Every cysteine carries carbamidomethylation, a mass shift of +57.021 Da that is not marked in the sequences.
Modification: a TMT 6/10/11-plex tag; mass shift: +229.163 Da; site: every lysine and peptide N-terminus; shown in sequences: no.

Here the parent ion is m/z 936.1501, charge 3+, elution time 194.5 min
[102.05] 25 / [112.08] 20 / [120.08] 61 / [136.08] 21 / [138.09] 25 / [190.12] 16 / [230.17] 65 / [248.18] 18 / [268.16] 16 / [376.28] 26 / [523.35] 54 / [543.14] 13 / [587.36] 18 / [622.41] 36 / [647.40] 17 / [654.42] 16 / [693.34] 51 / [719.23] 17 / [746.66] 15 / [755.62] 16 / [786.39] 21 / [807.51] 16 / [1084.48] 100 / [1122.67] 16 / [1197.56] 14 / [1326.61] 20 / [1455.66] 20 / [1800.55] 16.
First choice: FNSDFEDIEEIGLGGFGQVFK
Match confidence: fairly confident, 90%
Modifications: only the fixed ones
Elemental formula: C124[13C]8H194N26[15N]2O39
Precursor mass error: +0.6 ppm
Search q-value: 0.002
Taxon: Mus musculus
Residues whose order the peaks leave open: F1-D4, F5-D7, I11-F16, G17-Q18
Identified fragments:
102.05	immonium E
120.08	immonium F
230.17	whole tag
376.28	y(1)
523.35	y(2)
622.41	y(3)
693.34	b(4)
807.51	y(5)
1084.48	b(7)
1197.56	b(8)
1326.61	b(9)
1455.66	b(10)

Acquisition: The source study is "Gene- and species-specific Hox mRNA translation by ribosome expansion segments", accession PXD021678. Source species: Mus musculus. Protease used: trypsin. Acquired on LTQ Orbitrap Elite with HCD.